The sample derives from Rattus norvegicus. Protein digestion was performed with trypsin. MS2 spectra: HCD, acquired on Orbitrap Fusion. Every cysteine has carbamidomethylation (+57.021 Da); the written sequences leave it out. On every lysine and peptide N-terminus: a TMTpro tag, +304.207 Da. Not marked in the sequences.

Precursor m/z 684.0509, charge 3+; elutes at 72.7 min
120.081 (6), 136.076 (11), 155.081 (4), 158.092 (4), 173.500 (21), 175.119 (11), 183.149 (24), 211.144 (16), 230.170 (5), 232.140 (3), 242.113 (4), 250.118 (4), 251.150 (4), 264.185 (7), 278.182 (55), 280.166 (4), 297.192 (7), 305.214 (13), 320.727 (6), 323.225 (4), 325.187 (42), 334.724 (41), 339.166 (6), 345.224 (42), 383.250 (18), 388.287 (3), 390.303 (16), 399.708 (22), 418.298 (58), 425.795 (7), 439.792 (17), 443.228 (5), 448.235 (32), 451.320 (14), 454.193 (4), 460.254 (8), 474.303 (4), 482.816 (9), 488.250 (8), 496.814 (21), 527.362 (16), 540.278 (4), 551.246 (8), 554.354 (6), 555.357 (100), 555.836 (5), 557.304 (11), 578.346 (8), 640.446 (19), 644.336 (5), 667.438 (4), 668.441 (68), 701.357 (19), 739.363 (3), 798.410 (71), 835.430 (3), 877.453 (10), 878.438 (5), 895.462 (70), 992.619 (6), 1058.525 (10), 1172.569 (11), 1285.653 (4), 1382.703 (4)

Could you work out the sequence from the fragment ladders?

The precursor's neutral mass is 2049.131 Da, given m/z 684.0509 and charge 3+.

The y series is read from the C-terminus and starts from water plus a proton (19.018):
y1 175.119: +156.101 = R
y2 232.140: +57.021 = G
y3 345.224: +113.084 = L/I
y4 460.254: +115.030 = D
y5 557.304: +97.050 = P
y6 644.336: +87.032 = S
y7 701.357: +57.021 = G
y8 798.410: +97.053 = P
y9 895.462: +97.052 = P
y10 1058.525: +163.063 = Y
y11 1172.569: +114.044 = N
y12 1285.653: +113.084 = L/I
y13 1382.703: +97.050 = P
Whole peptide (MH+) minus the last y ion: 667.44 = residues not identified by this step

The b series is read from the N-terminus and starts from a proton (1.007):
b1 418.298: +417.291 = L/I with the terminal +304.21
b2 555.357: +137.059 = H
b3 668.441: +113.084 = L/I
b 992.619: +324.178 = residues not identified by this step

The peptide assignment is IHLPLNYPPGSPDLGR, for which the calculated mass is 2049.133 Da. The masses do not tell L from I, so that choice is not read from the ladders.

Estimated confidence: 0.99
Peak assignments: 136.08 immonium Y | 155.08 internal PG | 158.09 y1-NH3 | 175.12 y1 | 183.15 internal LP-CO | 211.14 internal LP | 232.14 y2 | 242.11 internal PGS | 251.15 internal HL | 278.18 b2^2+ | 305.21 intact tag | 325.19 internal PLN | 334.72 b3^2+ | 339.17 internal PPGS | 345.22 y3 | 383.25 b4^2+ | 390.30 a1 | 399.71 y8^2+ | 418.30 b1 | 439.79 b5^2+ | 443.23 y4-NH3 | 448.24 y9^2+ | 454.19 internal PGSPD | 460.25 y4 | 488.25 internal PLNY | 496.81 b6^2+ | 527.36 a2 | 540.28 y5-NH3 | 551.25 internal PPGSPD | 555.36 b2 | 557.30 y5 | 578.35 b7^2+ | 640.45 a3 | 644.34 y6 | 668.44 b3 | 701.36 y7 | 798.41 y8 | 877.45 y9-H2O | 878.44 y9-NH3 | 895.46 y9 | 992.62 b6 | 1058.53 y10 | 1172.57 y11 | 1285.65 y12 | 1382.70 y13